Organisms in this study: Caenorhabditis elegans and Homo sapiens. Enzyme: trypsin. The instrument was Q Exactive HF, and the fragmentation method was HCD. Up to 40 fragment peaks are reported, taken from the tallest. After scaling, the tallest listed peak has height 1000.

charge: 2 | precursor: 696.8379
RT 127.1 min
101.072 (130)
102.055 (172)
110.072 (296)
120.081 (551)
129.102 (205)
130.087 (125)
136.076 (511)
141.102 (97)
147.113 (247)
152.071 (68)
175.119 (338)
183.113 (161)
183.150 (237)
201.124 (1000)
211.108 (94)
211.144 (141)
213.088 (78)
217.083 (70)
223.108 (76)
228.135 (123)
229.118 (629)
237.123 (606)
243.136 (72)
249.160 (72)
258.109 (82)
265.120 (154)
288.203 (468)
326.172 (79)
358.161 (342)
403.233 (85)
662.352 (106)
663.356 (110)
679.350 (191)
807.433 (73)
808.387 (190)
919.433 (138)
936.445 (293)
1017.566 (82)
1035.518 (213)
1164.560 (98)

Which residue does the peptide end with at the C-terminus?
It is arginine (R).

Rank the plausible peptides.
DLEVQEFEDLR
Match probability: 99%
Lower-ranked matches: none

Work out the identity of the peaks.
Q immonium 101.072 | E immonium 102.055 | F immonium 120.081 | y1 175.119 | a2 201.124 | b2-H2O 211.108 | int(VQ) 228.135 | b2 229.118 | int(LE) 243.136 | int(QE) 258.109 | y2 288.203 | b3 358.161 | y3 403.233 | y5 679.350 | y6 808.387 | y7-NH3 919.433 | y7 936.445 | y8 1035.518 | y9 1164.560

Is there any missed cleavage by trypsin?
Missed cleavages: none.

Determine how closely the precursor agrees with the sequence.
Against the calculated m/z of 696.8357, the error is +3.1 ppm.

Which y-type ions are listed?
y1, y2, y3, y5, y6, y7, y8 and y9.